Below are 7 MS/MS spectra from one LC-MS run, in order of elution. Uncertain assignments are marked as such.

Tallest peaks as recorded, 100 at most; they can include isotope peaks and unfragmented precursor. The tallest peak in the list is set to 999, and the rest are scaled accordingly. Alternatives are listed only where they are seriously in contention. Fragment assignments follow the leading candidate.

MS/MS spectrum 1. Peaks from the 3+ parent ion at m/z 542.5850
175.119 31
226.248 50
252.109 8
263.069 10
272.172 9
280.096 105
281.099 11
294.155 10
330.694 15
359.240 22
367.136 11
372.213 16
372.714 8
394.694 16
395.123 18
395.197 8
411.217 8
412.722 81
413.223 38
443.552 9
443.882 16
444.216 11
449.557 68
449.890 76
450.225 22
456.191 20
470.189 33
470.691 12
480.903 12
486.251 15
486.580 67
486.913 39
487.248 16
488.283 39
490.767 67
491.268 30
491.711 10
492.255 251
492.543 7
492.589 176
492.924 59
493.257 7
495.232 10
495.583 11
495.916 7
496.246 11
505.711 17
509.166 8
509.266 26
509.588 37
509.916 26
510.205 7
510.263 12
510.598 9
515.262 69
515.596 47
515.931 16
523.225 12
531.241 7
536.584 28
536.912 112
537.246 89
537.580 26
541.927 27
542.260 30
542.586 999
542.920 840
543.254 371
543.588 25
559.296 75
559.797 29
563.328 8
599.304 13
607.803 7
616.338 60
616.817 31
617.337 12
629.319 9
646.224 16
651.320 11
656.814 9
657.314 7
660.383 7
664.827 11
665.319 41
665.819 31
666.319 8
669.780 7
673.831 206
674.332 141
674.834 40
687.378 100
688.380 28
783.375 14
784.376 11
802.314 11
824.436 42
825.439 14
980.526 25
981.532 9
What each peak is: 175.119 [y1 +R], 359.240 [y3 +AL], 488.283 [y4 +E], 616.338 [y5 +Q], 687.378 [y6 +A], 824.436 [y7 +H], 412.722 [y7++], 980.526 [y9 +GV], 490.767 [y9++], 559.296 [y10++ +H], 411.217 [y11+++ +N], 673.831 [y12++ +D], 449.557 [y12+++], 492.255 [y13+++ +K], 280.096 [b2 +C[Trioxidation]K], 395.123 [b3 +D], 509.166 [b4 +N], 646.224 [b5 +H], 802.314 [b7 +GV], 470.189 [b8++ +H], 505.711 [b9++ +A], 669.780 [b12++ +QEA], 607.803 [y11-NH3++], 664.827 [y12-H2O++], 665.319 [y12-NH3++], 263.069 [b2-NH3], 536.584 [prec-H2O+++], 536.912 [prec-NH3+++], 542.586 [prec+++], 252.109 [int(NH)], 294.155 [int(HGV)], 367.136 [int(DNH)], 495.232 [int(KDNH)], 281.099 [b2 M+1], 413.223 [y7++ M+1], 449.890 [y12+++ M+1], 450.225 [y12+++ M+2], 470.691 [b8++ M+1], 491.268 [y9++ M+1], 492.589 [y13+++ M+1], 492.924 [y13+++ M+2], 493.257 [y13+++ M+3], 537.246 [prec-NH3+++ M+1], 537.580 [prec-NH3+++ M+2], 542.920 [prec+++ M+1], 543.254 [prec+++ M+2], 543.588 [prec+++ M+3], 559.797 [y10++ M+1], 617.337 [y5 M+1], 665.819 [y12-NH3++ M+1], 666.319 [y12-NH3++ M+2], 674.332 [y12++ M+1], 674.834 [y12++ M+2], 688.380 [y6 M+1], 825.439 [y7 M+1], 981.532 [y9 M+1]
Likeliest peptide: C[Trioxidation]KDNHGVHAQEALR
ID confidence: more likely than not, 80%
Precursor neutral mass: 1624.733 Da

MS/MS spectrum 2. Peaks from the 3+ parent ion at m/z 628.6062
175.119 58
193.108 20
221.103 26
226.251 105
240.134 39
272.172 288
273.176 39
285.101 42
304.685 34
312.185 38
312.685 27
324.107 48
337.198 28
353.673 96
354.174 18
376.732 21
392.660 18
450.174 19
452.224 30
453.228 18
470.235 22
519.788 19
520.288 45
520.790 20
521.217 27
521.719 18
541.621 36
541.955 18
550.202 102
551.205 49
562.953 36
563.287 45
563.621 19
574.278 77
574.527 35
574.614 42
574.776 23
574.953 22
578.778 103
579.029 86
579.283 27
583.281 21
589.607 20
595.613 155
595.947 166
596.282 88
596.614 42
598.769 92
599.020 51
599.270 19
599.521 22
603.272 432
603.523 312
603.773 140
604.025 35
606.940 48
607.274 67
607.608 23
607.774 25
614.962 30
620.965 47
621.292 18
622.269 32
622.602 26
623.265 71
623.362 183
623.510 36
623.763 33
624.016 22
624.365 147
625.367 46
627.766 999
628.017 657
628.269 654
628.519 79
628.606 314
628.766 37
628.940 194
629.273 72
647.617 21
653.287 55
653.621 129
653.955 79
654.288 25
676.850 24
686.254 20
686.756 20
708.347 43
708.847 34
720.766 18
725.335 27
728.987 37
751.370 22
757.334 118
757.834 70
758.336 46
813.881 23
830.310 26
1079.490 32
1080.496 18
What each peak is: 175.119 [y1 +R], 272.172 [y2 +P], 353.673 [y5++ +PRT[Phospho]], 521.217 [y8++ +PGT[Phospho]], 285.101 [b2 +HM[Oxidation]], 304.685 [y5-H3PO4++], 221.103 [b2-CH4SO], 1079.490 [b10-H3PO4], 757.334 [b13-H3PO4++], 595.613 [prec-H3PO4+++], 606.940 [prec-CH4SO+++], 622.269 [prec-H2O+++], 628.269 [prec+++], 273.176 [y2 M+1], 354.174 [y5++ M+1], 521.719 [y8++ M+1], 595.947 [prec-H3PO4+++ M+1], 596.282 [prec-H3PO4+++ M+2], 596.614 [prec-H3PO4+++ M+3], 607.274 [prec-CH4SO+++ M+1], 607.608 [prec-CH4SO+++ M+2], 622.602 [prec-H2O+++ M+1], 628.606 [prec+++ M+1], 628.940 [prec+++ M+2], 629.273 [prec+++ M+3], 757.834 [b13-H3PO4++ M+1], 758.336 [b13-H3PO4++ M+2], 1080.496 [b10-H3PO4 M+1]
Likeliest peptide: HM[Oxidation]LSQQTPGT[Phospho]PRT[Phospho]PR isolated at M+1
ID confidence: almost certain, 99%
Mods: oxidation on M2, phosphorylation on T10 and phosphorylation on T13; Matched intensity: 34%; Precursor neutral mass: 1882.797 Da (M+1 peak)

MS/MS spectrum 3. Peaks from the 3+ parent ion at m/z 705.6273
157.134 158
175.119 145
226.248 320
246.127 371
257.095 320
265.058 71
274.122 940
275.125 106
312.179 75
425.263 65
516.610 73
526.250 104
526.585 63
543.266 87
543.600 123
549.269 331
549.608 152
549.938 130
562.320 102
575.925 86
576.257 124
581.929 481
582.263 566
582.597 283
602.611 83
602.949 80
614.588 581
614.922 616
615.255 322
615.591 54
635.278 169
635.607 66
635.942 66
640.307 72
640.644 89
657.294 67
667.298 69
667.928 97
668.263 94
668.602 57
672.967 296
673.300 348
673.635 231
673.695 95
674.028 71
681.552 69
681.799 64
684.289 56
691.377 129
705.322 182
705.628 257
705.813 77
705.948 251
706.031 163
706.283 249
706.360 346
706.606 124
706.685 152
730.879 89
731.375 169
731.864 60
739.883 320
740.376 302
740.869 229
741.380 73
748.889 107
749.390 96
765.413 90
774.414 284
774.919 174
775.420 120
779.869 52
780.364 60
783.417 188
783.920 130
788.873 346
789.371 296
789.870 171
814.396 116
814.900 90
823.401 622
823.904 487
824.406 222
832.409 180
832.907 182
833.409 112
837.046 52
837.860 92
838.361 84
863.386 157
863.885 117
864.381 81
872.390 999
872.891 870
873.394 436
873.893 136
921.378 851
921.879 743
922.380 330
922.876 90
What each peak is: 175.119 [y1 +R], 425.263 [y3 +HI], 562.320 [y4 +H], 684.289 [y10++], 921.378 [y14++], 614.588 [y14+++], 667.928 [y15+++ +C[Carbamidomethyl]], 274.122 [b2 +LC[Carbamidomethyl]], 872.390 [y14-H3PO4++], 246.127 [a2], 672.967 [prec-H3PO4+++], 705.628 [prec+++], 275.125 [b2 M+1], 614.922 [y14+++ M+1], 615.255 [y14+++ M+2], 615.591 [y14+++ M+3], 668.263 [y15+++ M+1], 668.602 [y15+++ M+2], 673.300 [prec-H3PO4+++ M+1], 673.635 [prec-H3PO4+++ M+2], 872.891 [y14-H3PO4++ M+1], 873.394 [y14-H3PO4++ M+2], 873.893 [y14-H3PO4++ M+3], 921.879 [y14++ M+1], 922.380 [y14++ M+2], 922.876 [y14++ M+3]
Likeliest peptide: LC[Carbamidomethyl]PS[Phospho]PLS[Phospho]QS[Phospho]SKQHHIR
ID confidence: about even, 50%
Other possibilities: LC[Carbamidomethyl]PS[Phospho]PLS[Phospho]QSS[Phospho]KQHHIR (about even, 45%)
Precursor neutral mass: 2113.860 Da

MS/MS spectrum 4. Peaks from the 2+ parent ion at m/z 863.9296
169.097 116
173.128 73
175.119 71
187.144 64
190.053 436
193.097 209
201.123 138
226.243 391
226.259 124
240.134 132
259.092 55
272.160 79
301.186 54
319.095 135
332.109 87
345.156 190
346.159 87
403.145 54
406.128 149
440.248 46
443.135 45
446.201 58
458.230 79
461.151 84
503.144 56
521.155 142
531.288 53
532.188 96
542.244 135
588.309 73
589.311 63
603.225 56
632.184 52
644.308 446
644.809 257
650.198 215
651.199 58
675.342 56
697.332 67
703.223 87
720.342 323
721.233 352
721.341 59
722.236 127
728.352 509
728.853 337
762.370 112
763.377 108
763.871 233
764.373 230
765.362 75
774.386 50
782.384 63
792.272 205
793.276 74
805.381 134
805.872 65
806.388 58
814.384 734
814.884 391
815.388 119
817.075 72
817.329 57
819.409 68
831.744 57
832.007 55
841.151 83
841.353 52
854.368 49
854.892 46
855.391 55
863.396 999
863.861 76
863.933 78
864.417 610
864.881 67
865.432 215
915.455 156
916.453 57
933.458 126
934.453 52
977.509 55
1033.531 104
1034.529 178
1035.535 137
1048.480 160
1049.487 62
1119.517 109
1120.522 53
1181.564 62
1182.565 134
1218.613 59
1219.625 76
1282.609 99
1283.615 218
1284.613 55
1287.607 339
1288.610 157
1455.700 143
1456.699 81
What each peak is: 175.119 [y1 +R], 720.342 [y6], 819.409 [y7 +V], 933.458 [y8 +N], 1048.480 [y9 +N[Deamidated]], 1119.517 [y10 +A], 1287.607 [y12 +PA], 644.308 [y12++], 1455.700 [y14 +PA], 728.352 [y14++], 763.871 [y15++ +A], 201.123 [b2 +SI], 272.160 [b3 +A], 440.248 [b5 +PA], 173.128 [a2], 863.933 [prec++], 240.134 [int(APA)], 644.809 [y12++ M+1], 721.341 [y6 M+1], 728.853 [y14++ M+1], 764.373 [y15++ M+1], 934.453 [y8 M+1], 1049.487 [y9 M+1], 1120.522 [y10 M+1], 1288.610 [y12 M+1], 1456.699 [y14 M+1]
Likeliest peptide: SIAPAPAAN[Deamidated]NVPYGNNR
ID confidence: almost certain, 98%
Mods: deamidation on N9; Matched intensity: 30%; Precursor neutral mass: 1725.845 Da

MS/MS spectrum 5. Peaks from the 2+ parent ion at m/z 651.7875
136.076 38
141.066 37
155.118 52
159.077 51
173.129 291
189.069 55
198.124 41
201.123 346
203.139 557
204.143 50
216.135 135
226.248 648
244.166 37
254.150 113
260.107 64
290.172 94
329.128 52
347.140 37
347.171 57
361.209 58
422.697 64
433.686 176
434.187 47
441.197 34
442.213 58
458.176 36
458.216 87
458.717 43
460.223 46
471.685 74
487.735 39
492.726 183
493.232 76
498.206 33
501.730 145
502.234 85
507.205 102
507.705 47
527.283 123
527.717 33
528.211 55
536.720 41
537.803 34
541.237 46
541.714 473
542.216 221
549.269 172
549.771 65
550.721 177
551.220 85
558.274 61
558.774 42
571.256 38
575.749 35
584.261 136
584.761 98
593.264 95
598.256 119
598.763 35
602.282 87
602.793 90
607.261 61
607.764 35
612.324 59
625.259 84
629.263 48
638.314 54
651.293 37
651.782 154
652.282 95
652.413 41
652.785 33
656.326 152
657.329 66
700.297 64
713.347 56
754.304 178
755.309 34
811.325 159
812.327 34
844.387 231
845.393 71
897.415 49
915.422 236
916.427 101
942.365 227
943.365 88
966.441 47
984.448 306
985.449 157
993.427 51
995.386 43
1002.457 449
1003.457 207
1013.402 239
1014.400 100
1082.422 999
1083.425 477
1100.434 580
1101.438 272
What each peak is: 203.139 [y2 +IA], 290.172 [y3 +S], 361.209 [y4 +A], 549.269 [y6 +GM], 216.135 [b2 +SK], 625.259 [b5 +S[Phospho]EL], 754.304 [b6 +E], 811.325 [b7 +G], 942.365 [b8 +M], 471.685 [b8++], 1013.402 [b9 +A], 507.205 [b9++], 1100.434 [b10 +S], 550.721 [b10++], 607.261 [b11++ +I], 198.124 [b2-H2O], 527.283 [b5-H3PO4], 656.326 [b6-H3PO4], 713.347 [b7-H3PO4], 844.387 [b8-H3PO4], 422.697 [b8-H3PO4++], 915.422 [b9-H3PO4], 995.386 [b9-H2O], 458.216 [b9-H3PO4++], 1002.457 [b10-H3PO4], 1082.422 [b10-H2O], 501.730 [b10-H3PO4++], 541.714 [b10-H2O++], 558.274 [b11-H3PO4++], 598.256 [b11-H2O++], 602.793 [prec-H3PO4++], 651.782 [prec++], 141.066 [int(AS-H2O)], 159.077 [int(AS)], 173.129 [int(SI-CO)], 189.069 [int(GM)], 201.123 [int(SI)], 260.107 [int(GMA)], 347.140 [int(GMAS)], 204.143 [y2 M+1], 458.717 [b9-H3PO4++ M+1], 502.234 [b10-H3PO4++ M+1], 507.705 [b9++ M+1], 542.216 [b10-H2O++ M+1], 551.220 [b10++ M+1], 558.774 [b11-H3PO4++ M+1], 598.763 [b11-H2O++ M+1], 607.764 [b11++ M+1], 652.282 [prec++ M+1], 652.785 [prec++ M+2], 657.329 [b6-H3PO4 M+1], 755.309 [b6 M+1], 812.327 [b7 M+1], 845.393 [b8-H3PO4 M+1], 916.427 [b9-H3PO4 M+1], 943.365 [b8 M+1], 1003.457 [b10-H3PO4 M+1], 1014.400 [b9 M+1], 1083.425 [b10-H2O M+1], 1101.438 [b10 M+1]
Likeliest peptide: SKS[Phospho]ELEGMASIA
ID confidence: highly likely, 90%
Other possibilities: S[Phospho]KSELEGMASIA (less likely, 5%)
Mods: phosphorylation on S3; Matched intensity: 74%; Precursor neutral mass: 1301.560 Da

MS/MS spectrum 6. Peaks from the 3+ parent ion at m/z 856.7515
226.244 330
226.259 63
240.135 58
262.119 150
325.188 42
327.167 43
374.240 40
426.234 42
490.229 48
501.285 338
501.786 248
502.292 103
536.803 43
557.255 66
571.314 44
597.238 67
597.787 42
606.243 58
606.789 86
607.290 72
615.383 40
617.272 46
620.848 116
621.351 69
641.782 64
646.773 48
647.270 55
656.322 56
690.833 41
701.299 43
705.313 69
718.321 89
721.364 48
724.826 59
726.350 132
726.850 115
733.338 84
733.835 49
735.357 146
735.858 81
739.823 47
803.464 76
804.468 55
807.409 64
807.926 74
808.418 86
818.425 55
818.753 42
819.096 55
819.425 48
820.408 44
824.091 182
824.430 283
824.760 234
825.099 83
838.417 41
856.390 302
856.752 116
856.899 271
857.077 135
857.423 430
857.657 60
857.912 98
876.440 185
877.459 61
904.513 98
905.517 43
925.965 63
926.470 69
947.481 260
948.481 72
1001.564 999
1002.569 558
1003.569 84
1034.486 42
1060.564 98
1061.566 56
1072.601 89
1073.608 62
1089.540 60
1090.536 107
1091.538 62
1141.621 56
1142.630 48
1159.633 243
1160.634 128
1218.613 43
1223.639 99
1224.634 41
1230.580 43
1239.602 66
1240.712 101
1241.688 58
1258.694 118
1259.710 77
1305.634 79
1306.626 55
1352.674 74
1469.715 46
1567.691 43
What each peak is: 374.240 [y3 +NLK], 615.383 [y5 +LQ], 803.464 [y7 +ST], 904.513 [y8 +T], 1001.564 [y9 +P], 501.285 [y9++], 1072.601 [y10 +A], 536.803 [y10++], 1159.633 [y11 +S], 1258.694 [y12 +V], 925.965 [y17++], 617.272 [b5], 718.321 [b6 +T], 606.243 [b10++], 705.313 [b12++ +VV], 1567.691 [b14 +SA], 1141.621 [y11-H2O], 571.314 [y11-H2O++], 620.848 [y12-H2O++], 701.299 [b6-NH3], 557.255 [b10-H3PO4++], 597.238 [b10-H2O++], 606.789 [b11-H3PO4++], 646.773 [b11-H2O++], 647.270 [b11-NH3++], 656.322 [b12-H3PO4++], 739.823 [b13-H2O++], 1469.715 [b14-H3PO4], 735.357 [b14-H3PO4++], 824.091 [prec-H3PO4+++], 856.752 [prec+++], 327.167 [int(QTP)], 501.786 [y9++ M+1], 502.292 [y9++ M+2], 607.290 [b11-H3PO4++ M+1], 621.351 [y12-H2O++ M+1], 735.858 [b14-H3PO4++ M+1], 804.468 [y7 M+1], 824.430 [prec-H3PO4+++ M+1], 824.760 [prec-H3PO4+++ M+2], 825.099 [prec-H3PO4+++ M+3], 905.517 [y8 M+1], 926.470 [y17++ M+1], 1002.569 [y9 M+1], 1003.569 [y9 M+2], 1073.608 [y10 M+1], 1142.630 [y11-H2O M+1], 1160.634 [y11 M+1]
Likeliest peptide: MKDNQTPTQS[Phospho]VVSAPTSTLQNLK
ID confidence: highly likely, 90%
Other possibilities: MKDNQTPT[Phospho]QSVVSAPTSTLQNLK (less likely, 5%)
Mods: phosphorylation on S10; Matched intensity: 55%; Precursor neutral mass: 2567.233 Da

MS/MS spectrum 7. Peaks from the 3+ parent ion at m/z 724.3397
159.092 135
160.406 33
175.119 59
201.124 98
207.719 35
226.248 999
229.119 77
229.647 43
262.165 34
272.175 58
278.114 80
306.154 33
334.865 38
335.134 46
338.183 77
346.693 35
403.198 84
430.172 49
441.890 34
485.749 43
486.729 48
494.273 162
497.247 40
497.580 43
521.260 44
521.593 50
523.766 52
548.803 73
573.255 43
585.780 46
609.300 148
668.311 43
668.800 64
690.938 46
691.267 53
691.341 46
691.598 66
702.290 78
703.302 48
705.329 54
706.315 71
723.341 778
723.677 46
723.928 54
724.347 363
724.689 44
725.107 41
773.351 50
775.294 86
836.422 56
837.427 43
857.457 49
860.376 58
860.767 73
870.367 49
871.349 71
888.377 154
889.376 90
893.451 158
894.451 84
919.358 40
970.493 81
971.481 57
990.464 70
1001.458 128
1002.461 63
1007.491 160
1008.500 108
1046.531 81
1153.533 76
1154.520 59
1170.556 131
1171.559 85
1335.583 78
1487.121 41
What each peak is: 175.119 [y1 +R], 338.183 [y2 +Y], 494.273 [y4 +GV], 609.300 [y5 +N[Deamidated]], 836.422 [y7 +IN], 893.451 [y8 +G], 1007.491 [y9 +N], 1170.556 [y10 +Y], 585.780 [y10++], 229.119 [b2 +ID], 573.255 [b5 +ETN], 702.290 [b6 +E], 888.377 [b7 +W], 1001.458 [b8 +I], 1335.583 [b11 +YNG], 706.315 [y6-NH3], 990.464 [y9-NH3], 1153.533 [y10-NH3], 870.367 [b7-H2O], 871.349 [b7-NH3], 201.124 [a2], 860.376 [a7], 278.114 [int(YN)], 335.134 [int(YNG)], 430.172 [int(NEW)], 159.092 [imm(W)], 837.427 [y7 M+1], 889.376 [b7 M+1], 894.451 [y8 M+1], 1002.461 [b8 M+1], 1008.500 [y9 M+1], 1171.559 [y10 M+1]
Likeliest peptide: IDETNEWIYNGINN[Deamidated]GVYR
ID confidence: almost certain, 99%
Mods: deamidation on N14; Matched intensity: 40%; Precursor neutral mass: 2169.997 Da

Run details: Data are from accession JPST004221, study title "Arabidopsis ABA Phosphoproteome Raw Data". organism=Arabidopsis thaliana. Conditions of this sample: strain: Col-0; genotype: wild type; material: root; treatment: abscisic acid (ABA); dose: 50 µM; time: 0 min; extract: phosphopeptide enrichment (HAMMOC). Digestion of the proteins employed trypsin. For these measurements the instrument was Q Exactive and fragmentation was done by HCD.